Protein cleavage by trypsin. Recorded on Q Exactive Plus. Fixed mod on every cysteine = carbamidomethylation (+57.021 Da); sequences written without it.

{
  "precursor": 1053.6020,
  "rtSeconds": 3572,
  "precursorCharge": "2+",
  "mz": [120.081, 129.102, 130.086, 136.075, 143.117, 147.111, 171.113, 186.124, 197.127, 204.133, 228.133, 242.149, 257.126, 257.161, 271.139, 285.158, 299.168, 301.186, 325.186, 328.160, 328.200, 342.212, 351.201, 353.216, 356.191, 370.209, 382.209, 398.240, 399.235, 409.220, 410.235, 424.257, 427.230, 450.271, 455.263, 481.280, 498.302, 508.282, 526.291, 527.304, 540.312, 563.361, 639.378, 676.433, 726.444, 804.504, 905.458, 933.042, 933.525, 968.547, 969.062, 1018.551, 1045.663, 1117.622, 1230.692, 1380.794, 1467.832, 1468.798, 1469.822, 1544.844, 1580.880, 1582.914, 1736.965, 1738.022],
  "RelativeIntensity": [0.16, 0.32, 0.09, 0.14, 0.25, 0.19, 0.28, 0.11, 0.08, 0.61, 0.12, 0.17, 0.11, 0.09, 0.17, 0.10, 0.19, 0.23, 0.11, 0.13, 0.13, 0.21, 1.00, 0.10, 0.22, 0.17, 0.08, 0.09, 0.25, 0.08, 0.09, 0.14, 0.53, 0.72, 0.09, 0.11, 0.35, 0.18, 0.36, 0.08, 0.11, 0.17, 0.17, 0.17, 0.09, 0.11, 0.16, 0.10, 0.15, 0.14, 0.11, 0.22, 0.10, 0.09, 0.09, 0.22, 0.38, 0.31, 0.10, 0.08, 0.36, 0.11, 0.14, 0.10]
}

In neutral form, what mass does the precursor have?
Result 2105.189 Da; calc: (m/z − 1.00728) × 2.

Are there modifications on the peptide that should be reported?
No reportable modification.

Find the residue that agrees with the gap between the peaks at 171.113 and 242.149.
The interval measures 71.036 and matches alanine (A), residue mass 71.037.

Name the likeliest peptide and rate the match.
AVAGAGVLSGYDKLQLIVFGK
P(correct): 0.99

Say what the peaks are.
351.201 is y3; 450.271 is y4; 204.133 is y2; 427.230 is b6; 1467.832 is y13; 526.291 is b7; 1580.880 is y14; 498.302 is a7; 129.102 is y1-H2O; 171.113 is b2; 399.235 is a6; 143.117 is a2; 1380.794 is y12; 342.212 is a5; 299.168 is b4; 147.111 is y1; 508.282 is b7-H2O; 370.209 is b5; 639.378 is b8; 563.361 is y5; 242.149 is b3; 676.433 is y6; 120.081 is immonium F; 1736.965 is y16; 968.547 is y19 2+; 136.075 is immonium Y; 228.133 is int(VAG); 804.504 is y7; 257.126 is int(AGAG); 186.124 is y2-H2O; 1045.663 is y9; 933.042 is y18 2+; 1738.022 is b18-H2O; 130.086 is y1-NH3; 409.220 is b6-H2O

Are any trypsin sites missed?
Cleavage did not occur after K13; the total is 1.

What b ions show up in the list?
b2, b3, b4, b5, b6, b7 and b8.

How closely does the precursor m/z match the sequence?
The m/z calculates to 1053.6015, so the error is +0.5 ppm.

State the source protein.
ADP,ATP carrier protein 1, mitochondrial (AAC1, P31167), residues 354 to 374.